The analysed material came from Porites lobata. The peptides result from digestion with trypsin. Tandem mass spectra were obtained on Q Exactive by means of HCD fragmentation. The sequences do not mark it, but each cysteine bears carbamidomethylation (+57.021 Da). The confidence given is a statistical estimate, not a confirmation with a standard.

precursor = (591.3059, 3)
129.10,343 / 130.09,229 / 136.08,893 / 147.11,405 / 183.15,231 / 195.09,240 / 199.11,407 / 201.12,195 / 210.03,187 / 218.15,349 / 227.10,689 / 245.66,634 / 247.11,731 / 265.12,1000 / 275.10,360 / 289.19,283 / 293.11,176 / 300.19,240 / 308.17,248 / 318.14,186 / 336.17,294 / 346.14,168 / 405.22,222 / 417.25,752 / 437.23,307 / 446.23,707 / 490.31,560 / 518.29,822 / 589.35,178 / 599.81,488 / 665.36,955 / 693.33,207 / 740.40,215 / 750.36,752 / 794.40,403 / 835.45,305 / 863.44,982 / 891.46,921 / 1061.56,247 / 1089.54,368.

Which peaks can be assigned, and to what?
129.10 is y_1-H2O | 130.09 is y_1-NH3 | 136.08 is imm Y | 147.11 is y_1 | 195.09 is internal-HG | 199.11 is internal-PE-CO | 201.12 is y_2-NH3 | 218.15 is y_2 | 227.10 is internal-PE | 265.12 is a_2 | 275.10 is b_2-H2O | 289.19 is y_3 | 293.11 is b_2 | 308.17 is internal-IHG | 346.14 is b_3-H2O | 405.22 is internal-PIHG | 417.25 is y_5 | 437.23 is y_9-H2O++ | 446.23 is y_9++ | 518.29 is y_6 | 599.81 is y_12++ | 665.36 is y_7 | 693.33 is b_6-H2O | 740.40 is y_15++ | 750.36 is b_7-H2O | 794.40 is y_8 | 863.44 is b_8-H2O | 891.46 is y_9 | 1061.56 is y_11 | 1089.54 is b_10-H2O

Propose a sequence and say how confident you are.
EYAPIHGLPEFTGAAAK
Confidence: 99%

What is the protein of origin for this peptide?
Aspartate aminotransferase (PLOB_00025903, A0ABN8RS65), residues 126 to 142.

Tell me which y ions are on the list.
y1, y2, y3, y5, y6, y7, y8, y9, y11, y12 and y15.